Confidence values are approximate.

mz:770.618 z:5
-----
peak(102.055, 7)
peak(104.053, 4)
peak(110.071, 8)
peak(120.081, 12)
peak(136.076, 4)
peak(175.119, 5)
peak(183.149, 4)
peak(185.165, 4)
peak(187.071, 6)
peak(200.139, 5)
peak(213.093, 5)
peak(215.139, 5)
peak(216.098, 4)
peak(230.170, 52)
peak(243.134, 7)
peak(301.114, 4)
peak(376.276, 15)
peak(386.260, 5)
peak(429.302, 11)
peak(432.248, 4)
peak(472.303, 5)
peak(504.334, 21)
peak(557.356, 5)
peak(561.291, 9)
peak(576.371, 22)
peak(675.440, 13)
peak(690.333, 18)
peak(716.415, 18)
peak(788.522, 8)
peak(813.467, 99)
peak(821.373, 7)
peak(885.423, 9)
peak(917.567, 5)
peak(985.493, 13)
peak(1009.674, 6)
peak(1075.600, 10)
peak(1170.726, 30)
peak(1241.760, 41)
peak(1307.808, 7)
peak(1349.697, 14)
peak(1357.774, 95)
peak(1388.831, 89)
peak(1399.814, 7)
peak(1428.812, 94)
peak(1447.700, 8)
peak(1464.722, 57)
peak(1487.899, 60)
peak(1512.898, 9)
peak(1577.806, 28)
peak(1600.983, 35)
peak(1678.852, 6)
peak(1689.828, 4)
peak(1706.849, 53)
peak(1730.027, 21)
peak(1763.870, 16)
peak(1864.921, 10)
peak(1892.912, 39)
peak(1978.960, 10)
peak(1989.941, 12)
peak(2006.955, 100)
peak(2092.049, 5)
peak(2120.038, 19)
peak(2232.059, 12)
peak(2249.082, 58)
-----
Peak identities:
376.276 → y1
504.334 → y2
716.415 → y4
813.467 → y5
1170.726 → y6
1241.760 → y7
1388.831 → y8
1487.899 → y9
1600.983 → y10
1730.027 → y11
432.248 → b2
561.291 → b3
690.333 → b4
821.373 → b5
1349.697 → b8
1464.722 → b9
1577.806 → b10
1706.849 → b11
1763.870 → b12
1892.912 → b13
2006.955 → b14
2120.038 → b15
2249.082 → b16
1447.700 → b9-NH3
1689.828 → b11-NH3
1989.941 → b14-NH3
2232.059 → b16-NH3
1678.852 → a11
1864.921 → a13
1978.960 → a14
2092.049 → a15
187.071 → int EG
215.139 → int LE-CO
243.134 → int LE
301.114 → int GEN
429.302 → int AK(tmt)
576.371 → int FAK(tmt)
675.440 → int VFAK(tmt)
102.055 → immonium E
104.053 → immonium M
120.081 → immonium F
230.170 → intact tag
Putative peptide: (tmt)-AMEEMNGK(tmt)DLEGENIEIVFAK(tmt)PPDQK(tmt), probability 99%
Modified residues: a TMT 6/10/11-plex tag on the N-terminus, a TMT 6/10/11-plex tag on K8, a TMT 6/10/11-plex tag on K21 and a TMT 6/10/11-plex tag on K26; Elemental formula: C158[13C]16H282N36[15N]4O52S2; Theoretical neutral mass: 3848.0511 Da; Share of listed intensity explained: 77%; Bonds covered: 21 of 25; Species: Homo sapiens; Neutral mass: 3848.054 Da

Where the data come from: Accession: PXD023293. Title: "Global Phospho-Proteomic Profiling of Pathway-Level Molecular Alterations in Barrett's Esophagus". This one is from Homo sapiens. Conditions of this sample: material: esophageal biopsy; multiplexed: Barrett's esophagus, paired adjacent normal and non-Barrett's control biopsies. The proteins were cleaved with trypsin. Instrument of acquisition: Q Exactive HF-X. The peak lists were processed by MaxQuant, which moves fragments of known charge to their 1+ m/z.